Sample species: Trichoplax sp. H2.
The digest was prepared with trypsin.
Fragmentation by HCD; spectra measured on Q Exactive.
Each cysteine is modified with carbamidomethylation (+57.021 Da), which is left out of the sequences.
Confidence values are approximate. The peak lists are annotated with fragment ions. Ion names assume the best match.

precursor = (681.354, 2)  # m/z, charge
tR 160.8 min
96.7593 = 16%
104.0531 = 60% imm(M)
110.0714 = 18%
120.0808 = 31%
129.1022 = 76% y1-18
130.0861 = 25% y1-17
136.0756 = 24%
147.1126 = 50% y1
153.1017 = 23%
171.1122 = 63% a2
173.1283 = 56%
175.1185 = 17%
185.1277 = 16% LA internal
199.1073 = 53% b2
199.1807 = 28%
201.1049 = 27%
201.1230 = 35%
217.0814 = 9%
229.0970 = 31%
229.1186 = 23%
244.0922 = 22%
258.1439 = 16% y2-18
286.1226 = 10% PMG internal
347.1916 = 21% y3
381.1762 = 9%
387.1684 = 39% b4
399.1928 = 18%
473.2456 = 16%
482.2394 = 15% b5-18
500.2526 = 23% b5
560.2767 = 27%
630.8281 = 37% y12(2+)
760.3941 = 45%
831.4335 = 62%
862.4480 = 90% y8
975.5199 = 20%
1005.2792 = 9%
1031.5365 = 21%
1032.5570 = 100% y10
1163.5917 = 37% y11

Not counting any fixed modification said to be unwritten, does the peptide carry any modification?
No.

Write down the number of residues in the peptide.
A total of 13 residues.

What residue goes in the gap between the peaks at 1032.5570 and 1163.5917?
The step is 131.0347; methionine (M) has residue mass 131.0405 and matches it.

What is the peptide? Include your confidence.
TPMGITAETLAEK [0.99]

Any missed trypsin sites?
Missed sites: 0.

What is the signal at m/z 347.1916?
m/z 347.1916 is due to y3, that is, the last 3 residues (AEK), charge 1+.

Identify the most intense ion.
That peak, m/z 1032.5570, is y10: the last 10 residues (GITAETLAEK), charge 1+.

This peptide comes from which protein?
3-ketoacyl-CoA thiolase, mitochondrial (TRIADDRAFT_19473, B3RLS6, Trichoplax adhaerens), residues 159 to 171.